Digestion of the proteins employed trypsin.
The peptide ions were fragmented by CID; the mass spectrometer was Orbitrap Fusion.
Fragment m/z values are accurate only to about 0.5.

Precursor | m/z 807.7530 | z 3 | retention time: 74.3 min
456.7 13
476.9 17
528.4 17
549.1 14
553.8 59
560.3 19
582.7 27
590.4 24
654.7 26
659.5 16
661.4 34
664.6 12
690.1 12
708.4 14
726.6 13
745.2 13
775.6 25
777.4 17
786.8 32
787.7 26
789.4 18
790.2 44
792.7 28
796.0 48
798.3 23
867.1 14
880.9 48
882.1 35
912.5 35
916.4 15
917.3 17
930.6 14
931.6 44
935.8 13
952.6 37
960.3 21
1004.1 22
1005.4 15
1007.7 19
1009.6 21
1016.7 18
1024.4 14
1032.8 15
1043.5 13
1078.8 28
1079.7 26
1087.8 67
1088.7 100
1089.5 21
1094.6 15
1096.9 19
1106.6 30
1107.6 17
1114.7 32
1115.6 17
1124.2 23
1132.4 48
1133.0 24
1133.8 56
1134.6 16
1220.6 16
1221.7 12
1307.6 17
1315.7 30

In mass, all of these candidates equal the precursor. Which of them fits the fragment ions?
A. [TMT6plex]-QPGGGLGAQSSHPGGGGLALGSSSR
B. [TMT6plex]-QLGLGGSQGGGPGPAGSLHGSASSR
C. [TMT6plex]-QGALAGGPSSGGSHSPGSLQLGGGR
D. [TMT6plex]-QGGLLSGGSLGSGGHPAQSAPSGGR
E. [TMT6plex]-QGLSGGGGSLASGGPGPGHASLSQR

[TMT6plex]-QGLSGGGGSLASGGPGPGHASLSQR, choice E.

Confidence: near certain, 99%
Peak identities: y9^2 (476.9) | b3 (528.4) | y11^2 (553.8) | y5 (590.4) | y14^2 (654.7) | y6 (661.4) | y15^2 (690.1) | b16-H2O^2 (726.6) | y17^2 (790.2) | b19^2 (880.9) | b9-H2O (912.5) | b20^2 (916.4) | b9 (930.6) | y9 (952.6) | b21^2 (960.3) | y23^2 (1004.1) | b22-H2O^2 (1007.7) | y10 (1009.6) | b22^2 (1016.7) | y24^2 (1032.8) | b10 (1043.5) | y11 (1106.6) | y11 iso1 (1107.6) | b11 (1114.7) | b11 iso1 (1115.6) | b24^2 (1124.2) | y13 (1220.6) | y13 iso1 (1221.7) | y14 (1307.6) | b14 (1315.7)